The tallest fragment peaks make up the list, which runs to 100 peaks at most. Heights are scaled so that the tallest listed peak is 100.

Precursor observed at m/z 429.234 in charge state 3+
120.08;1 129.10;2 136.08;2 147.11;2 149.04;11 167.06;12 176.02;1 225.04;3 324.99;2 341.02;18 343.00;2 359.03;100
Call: KHNEEIQFLK 60%; alternatively something unlisted 40%
Precursor neutral mass: 1284.680 Da
Ion assignments: 120.08 = imm(F), 129.10 = y1-18, 147.11 = y1

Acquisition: For digestion, trypsin was used. Run on Orbitrap Fusion. Where isotope peaks gave a fragment's charge, it was converted to its singly charged m/z.